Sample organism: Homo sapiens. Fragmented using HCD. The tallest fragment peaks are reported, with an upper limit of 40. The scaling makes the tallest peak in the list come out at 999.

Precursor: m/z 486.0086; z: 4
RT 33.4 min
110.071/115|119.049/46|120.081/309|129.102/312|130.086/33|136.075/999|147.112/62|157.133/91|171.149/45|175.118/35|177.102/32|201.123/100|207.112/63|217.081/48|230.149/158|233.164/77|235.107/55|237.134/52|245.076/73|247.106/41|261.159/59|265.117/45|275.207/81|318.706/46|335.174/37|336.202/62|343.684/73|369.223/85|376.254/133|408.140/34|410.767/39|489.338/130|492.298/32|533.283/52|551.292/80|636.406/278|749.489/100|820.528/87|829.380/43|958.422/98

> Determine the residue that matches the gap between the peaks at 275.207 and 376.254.
Here the gap is 101.047, a match for threonine (T) with its residue mass of 101.048.

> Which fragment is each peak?
110.071 (Imm-H); 120.081 (Imm-F); 129.102 (y1-H2O); 130.086 (y1-NH3); 136.075 (Imm-Y); 147.112 (y1); 171.149 (a2); 207.112 (int. YA-CO); 217.081 (int. DE-CO); 230.149 (int. TK); 233.164 (int. IF-CO); 235.107 (int. YA); 237.134 (int. VH); 245.076 (int. DE); 261.159 (int. IF); 275.207 (y2); 318.706 (y5^2+); 336.202 (b3); 376.254 (y3); 408.140 (int. YDE); 410.767 (y7^2+); 489.338 (y4); 492.298 (y8^2+); 533.283 (b5-H2O); 551.292 (b5); 636.406 (y5); 749.489 (y6); 820.528 (y7); 829.380 (b7); 958.422 (b8)

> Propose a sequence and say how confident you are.
VVHTNYDEYAIFLTKK, 0.99

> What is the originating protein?
Protein AMBP (AMBP, P02760), residues 122 to 137.

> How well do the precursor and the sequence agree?
By calculation the m/z is 486.0084, which means an error of +0.5 ppm.

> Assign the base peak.
Ion: Imm-Y. m/z: 136.075. Corresponds to the immonium ion of tyrosine.